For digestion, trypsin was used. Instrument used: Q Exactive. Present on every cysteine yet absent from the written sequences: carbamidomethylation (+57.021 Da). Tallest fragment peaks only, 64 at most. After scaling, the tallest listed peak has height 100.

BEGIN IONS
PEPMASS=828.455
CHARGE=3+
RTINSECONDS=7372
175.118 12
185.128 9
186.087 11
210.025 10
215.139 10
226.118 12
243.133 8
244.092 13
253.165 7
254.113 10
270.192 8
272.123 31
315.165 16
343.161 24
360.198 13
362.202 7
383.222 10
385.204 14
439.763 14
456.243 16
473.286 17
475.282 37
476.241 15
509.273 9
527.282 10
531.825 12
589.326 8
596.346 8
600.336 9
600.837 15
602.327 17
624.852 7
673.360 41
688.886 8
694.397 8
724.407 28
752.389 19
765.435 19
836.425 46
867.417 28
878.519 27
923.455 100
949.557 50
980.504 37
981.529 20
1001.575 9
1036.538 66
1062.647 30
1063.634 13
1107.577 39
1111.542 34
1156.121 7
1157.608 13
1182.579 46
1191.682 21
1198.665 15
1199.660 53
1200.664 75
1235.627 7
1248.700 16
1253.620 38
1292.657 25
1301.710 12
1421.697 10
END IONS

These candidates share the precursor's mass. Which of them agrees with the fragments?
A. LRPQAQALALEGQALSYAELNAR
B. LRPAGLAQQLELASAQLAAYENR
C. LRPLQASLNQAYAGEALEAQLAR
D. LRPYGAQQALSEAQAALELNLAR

Option A. Matched b and y ions stand at 28 for A, 5 for B, 3 for C and 4 for D.

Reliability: 99%
Peak labels: 923.455: y(8); 1036.538: y(9); 949.557: b(9); 836.425: y(7); 673.360: y(6); 1107.577: y(10); 475.282: b(9)++; 1062.647: b(10); 724.407: b(14)++; 878.519: b(8); 1292.657: y(12); 1191.682: b(11); 765.435: b(7); 602.327: y(5); 473.286: y(4); 1248.700: b(12); 439.763: b(8)++; 360.198: y(3); 531.825: b(10)++; 175.118: y(1); 226.118: int(PQ); 186.087: int(GQ); 1421.697: y(13); 383.222: b(7)++; 215.139: int(LE-CO); 185.128: int(AL); 596.346: b(11)++; 694.397: b(6); 688.886: b(13)++; 243.133: int(LE); 270.192: b(2); 624.852: b(12)++; 1235.627: y(11); 253.165: b(2)-NH3